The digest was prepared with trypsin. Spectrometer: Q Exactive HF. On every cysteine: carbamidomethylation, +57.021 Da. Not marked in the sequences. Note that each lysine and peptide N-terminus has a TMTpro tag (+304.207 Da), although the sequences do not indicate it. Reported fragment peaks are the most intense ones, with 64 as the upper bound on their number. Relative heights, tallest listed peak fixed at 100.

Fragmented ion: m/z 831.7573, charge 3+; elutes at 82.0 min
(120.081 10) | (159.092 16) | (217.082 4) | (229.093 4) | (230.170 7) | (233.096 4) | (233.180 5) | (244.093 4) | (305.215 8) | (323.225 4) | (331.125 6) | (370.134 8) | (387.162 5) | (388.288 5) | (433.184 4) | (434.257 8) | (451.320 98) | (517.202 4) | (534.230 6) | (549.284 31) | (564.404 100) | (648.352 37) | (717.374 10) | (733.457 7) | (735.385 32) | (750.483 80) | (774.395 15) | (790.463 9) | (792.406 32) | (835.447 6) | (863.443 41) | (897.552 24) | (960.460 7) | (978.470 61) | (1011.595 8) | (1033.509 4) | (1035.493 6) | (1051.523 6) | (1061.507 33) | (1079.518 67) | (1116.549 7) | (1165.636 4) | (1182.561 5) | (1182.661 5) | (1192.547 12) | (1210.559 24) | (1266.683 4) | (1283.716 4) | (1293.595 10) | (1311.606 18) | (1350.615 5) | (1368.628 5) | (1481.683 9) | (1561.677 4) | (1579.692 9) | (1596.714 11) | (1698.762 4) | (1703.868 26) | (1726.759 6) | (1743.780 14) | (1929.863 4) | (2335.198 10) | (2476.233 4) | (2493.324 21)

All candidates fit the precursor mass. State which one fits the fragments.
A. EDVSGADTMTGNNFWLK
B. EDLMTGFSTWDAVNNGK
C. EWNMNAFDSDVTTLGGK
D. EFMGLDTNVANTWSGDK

A.

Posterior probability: 99%
Peak identities: y2 at 564.404, y1 at 451.320, y3 at 750.483, b8 at 1079.518, b7 at 978.470, b6 at 863.443, b3 at 648.352, b8-H2O at 1061.507, b5 at 792.406, b4 at 735.385, b2 at 549.284, b9 at 1210.559, y4 at 897.552, b10 at 1311.606, immonium W at 159.092, b5-H2O at 774.395, b14 at 1743.780, b9-H2O at 1192.547, b13 at 1596.714, b4-H2O at 717.374, immonium F at 120.081, b10-H2O at 1293.595, b13-NH3 at 1579.692, b1 at 434.257, whole tag at 305.215, y5 at 1011.595, b7-H2O at 960.460, y3-NH3 at 733.457, a8 at 1051.523, a6 at 835.447, b14-NH3 at 1726.759, internal-SGAD at 331.125, internal-TGNN at 387.162, y7 at 1182.661, a9 at 1182.561, b11-H2O at 1350.615, b11 at 1368.628, y8 at 1283.716, internal-NN at 229.093, b15 at 1929.863, y7-NH3 at 1165.636, internal-TM at 233.096, internal-GAD at 244.093, y8-NH3 at 1266.683, internal-GNNF at 433.184, internal-DT at 217.082